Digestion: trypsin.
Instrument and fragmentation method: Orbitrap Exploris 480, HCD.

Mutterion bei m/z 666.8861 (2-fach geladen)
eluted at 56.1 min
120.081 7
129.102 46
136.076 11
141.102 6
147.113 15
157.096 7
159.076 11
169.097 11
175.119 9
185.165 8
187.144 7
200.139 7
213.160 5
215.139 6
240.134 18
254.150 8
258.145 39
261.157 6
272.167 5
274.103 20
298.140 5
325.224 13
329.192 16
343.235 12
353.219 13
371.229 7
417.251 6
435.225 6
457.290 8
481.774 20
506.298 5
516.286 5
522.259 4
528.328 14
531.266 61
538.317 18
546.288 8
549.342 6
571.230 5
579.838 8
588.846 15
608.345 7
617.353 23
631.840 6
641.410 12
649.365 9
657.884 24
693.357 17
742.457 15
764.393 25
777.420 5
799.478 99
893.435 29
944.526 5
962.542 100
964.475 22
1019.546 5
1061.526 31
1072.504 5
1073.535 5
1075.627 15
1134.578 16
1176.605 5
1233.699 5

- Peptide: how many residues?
  The peptide has 13 residues.

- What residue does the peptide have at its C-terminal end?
  Residue: arginine (R).

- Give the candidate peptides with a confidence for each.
  1) VGTLYGTLAKGPR (secure, 99%)

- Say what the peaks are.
  129.102 is a2+, 136.076 is immonium Y, 157.096 is b2+, 159.076 is int GT, 175.119 is y1+, 187.144 is int TL-CO, 200.139 is int AK, 215.139 is int TL, 240.134 is b3-H2O+, 258.145 is b3+, 329.192 is y3+, 343.235 is a4+, 353.219 is b4-H2O+, 371.229 is b4+, 435.225 is int GTLY, 457.290 is y4+, 481.774 is y9++, 516.286 is b5-H2O+, 528.328 is y5+, 538.317 is y10++, 588.846 is y11++, 608.345 is y12-H2O++, 617.353 is y12++, 641.410 is y6+, 657.884 is prec-H2O++, 742.457 is y7+, 799.478 is y8+, 944.526 is y9-H2O+, 962.542 is y9+, 1075.627 is y10+, 1233.699 is y12+